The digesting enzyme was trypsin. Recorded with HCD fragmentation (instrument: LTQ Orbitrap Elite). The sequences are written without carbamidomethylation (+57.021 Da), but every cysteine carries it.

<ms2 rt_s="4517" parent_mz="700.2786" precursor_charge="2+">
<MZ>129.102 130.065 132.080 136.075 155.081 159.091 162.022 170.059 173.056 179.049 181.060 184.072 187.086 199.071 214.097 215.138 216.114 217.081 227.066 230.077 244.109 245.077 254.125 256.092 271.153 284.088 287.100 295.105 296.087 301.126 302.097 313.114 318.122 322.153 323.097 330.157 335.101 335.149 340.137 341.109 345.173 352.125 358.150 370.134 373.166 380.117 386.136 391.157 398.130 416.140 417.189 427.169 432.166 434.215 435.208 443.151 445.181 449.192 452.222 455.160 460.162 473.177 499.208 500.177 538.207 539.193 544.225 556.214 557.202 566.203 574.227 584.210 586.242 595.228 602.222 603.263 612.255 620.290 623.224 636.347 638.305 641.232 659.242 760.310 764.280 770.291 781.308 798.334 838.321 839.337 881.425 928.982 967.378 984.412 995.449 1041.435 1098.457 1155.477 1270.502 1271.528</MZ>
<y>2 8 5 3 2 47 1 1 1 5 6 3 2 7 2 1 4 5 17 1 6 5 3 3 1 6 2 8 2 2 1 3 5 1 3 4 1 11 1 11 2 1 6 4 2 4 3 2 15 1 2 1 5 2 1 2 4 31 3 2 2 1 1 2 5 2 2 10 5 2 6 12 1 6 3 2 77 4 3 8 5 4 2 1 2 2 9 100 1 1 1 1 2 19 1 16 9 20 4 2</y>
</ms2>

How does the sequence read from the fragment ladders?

Precursor (2+) at m/z 700.2786: neutral mass 1398.543 Da.

For the y series, read from the C-terminus and start from water plus a proton (19.018):
y1 179.049: +160.031 = C(+57.02)
y2 335.149: +156.100 = R
y3 449.192: +114.043 = N
y4 612.255: +163.063 = Y
y5 798.334: +186.079 = W
y6 984.412: +186.078 = W
y7 1041.435: +57.023 = G
y8 1098.457: +57.022 = G
y9 1155.477: +57.020 = G
y10 1270.502: +115.025 = D
MH+ minus the last y ion: 129.05 = E

Take a proton (1.007) as the start and read the b series from the N-terminus:
b2 245.077: +244.070 = a gap (could be D + E, or M(+15.99) + P, in either order)
b3 302.097: +57.020 = G
b? 416.140: +114.043 = tentatively N, or G + G
b? 602.222: +186.082 = W

The sequence assigned to this spectrum is EDGGGWWYNRC, and its computed mass is 1398.541 Da.

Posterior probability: 0.99
Assigned peaks: [(798.334, "y5"), (612.255, "y4"), (159.091, "immonium W"), (449.192, "y3"), (1155.477, "y9"), (984.412, "y6"), (227.066, "b2-H2O"), (1041.435, "y7"), (398.130, "b5-H2O"), (584.210, "b6-H2O"), (341.109, "b4-H2O"), (335.149, "y2"), (1098.457, "y8"), (781.308, "y5-NH3"), (244.109, "int(GW)"), (574.227, "a6"), (595.228, "y4-NH3"), (284.088, "b3-H2O"), (358.150, "int(GGGW)"), (217.081, "a2"), (245.077, "b2"), (432.166, "y3-NH3"), (318.122, "y2-NH3"), (179.049, "y1"), (1270.502, "y10"), (216.114, "int(GW-CO)"), (620.290, "int(WYNR)"), (136.075, "immonium Y"), (602.222, "b6"), (434.215, "int(YNR)"), (770.291, "b7-H2O"), (287.100, "int(DGGG)"), (345.173, "int(WW-CO)"), (391.157, "y5-NH3++"), (373.166, "int(WW)"), (967.378, "y6-NH3"), (271.153, "int(NR)"), (230.077, "int(DGG)"), (302.097, "b3"), (416.140, "b5"), (173.056, "int(DG)")]